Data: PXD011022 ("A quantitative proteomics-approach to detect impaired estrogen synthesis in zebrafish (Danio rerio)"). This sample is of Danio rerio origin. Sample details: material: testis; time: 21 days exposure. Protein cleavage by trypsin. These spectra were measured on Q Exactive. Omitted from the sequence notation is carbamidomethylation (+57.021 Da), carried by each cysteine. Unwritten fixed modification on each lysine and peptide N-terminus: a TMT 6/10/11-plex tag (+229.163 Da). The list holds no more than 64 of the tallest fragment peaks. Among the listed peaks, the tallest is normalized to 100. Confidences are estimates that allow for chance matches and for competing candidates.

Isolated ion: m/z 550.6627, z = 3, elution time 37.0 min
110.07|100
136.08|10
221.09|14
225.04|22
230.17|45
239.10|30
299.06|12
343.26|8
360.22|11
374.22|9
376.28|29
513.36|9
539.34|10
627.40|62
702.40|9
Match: IIGNHALYYK
Confidence: high, 99%
Theoretical neutral mass: 1648.9707 Da
Precursor mass error: -2.7 ppm
Share of listed intensity explained: 77%
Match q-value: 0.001
Source protein: 26S proteasome non-ATPase regulatory subunit 13 (psmd13, Q7ZU69)
Residues: 167-176
Species: Danio rerio
Precursor neutral mass: 1648.966 Da
Ions assigned: 376.28 y1, 539.34 y2, 702.40 y3, 343.26 b1, 513.36 b3, 627.40 b4, 374.22 b5-NH3²⁺, 110.07 H immonium, 136.08 Y immonium, 230.17 whole tag